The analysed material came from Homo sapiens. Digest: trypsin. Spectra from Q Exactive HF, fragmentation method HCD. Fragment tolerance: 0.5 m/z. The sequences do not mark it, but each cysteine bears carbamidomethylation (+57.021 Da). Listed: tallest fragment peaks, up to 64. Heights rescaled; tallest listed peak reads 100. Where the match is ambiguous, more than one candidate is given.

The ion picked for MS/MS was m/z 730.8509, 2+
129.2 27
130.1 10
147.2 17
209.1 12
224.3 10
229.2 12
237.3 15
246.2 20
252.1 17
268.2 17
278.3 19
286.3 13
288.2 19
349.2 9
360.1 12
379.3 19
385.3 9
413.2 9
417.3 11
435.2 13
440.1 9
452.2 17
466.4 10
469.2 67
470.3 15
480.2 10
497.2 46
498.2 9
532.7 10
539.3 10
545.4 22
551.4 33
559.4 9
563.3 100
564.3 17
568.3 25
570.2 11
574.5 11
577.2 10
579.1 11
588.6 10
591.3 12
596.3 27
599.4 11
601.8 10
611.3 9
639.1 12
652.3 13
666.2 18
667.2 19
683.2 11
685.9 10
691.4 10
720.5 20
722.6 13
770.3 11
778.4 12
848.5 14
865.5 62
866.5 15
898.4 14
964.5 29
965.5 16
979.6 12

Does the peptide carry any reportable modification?
No modification to report.

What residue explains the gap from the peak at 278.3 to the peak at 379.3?
The spacing comes out at 101.0. That corresponds to threonine (T), residue mass 101.0.

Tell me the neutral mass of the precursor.
It is 1459.687 Da, since (m/z − 1.00728) × 2 gives that value.

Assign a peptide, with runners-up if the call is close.
MNNHVSSKPSTMK (0.99)

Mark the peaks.
  129.2 y1-H2O+
  147.2 y1+
  229.2 b2-NH3+
  246.2 b2+
  278.3 y2+
  360.1 b3+
  379.3 y3+
  466.4 y4+
  469.2 a4+
  480.2 b4-NH3+
  497.2 b4+
  498.2 b4+ 13C
  551.4 y10++
  563.3 y5+
  564.3 y5+ 13C
  568.3 a5+
  596.3 b5+
  666.2 b6-NH3+
  683.2 b6+
  691.4 y6+
  770.3 b7+
  778.4 y7+
  865.5 y8+
  866.5 y8+ 13C
  898.4 b8+
  964.5 y9+
  965.5 y9+ 13C

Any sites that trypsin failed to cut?
No missed sites.

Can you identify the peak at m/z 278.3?
Peak at m/z 278.3, assigned y2+: the last 2 residues (MK), charge 1+.

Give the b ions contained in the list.
b2, b3, b4, b5, b6, b7 and b8.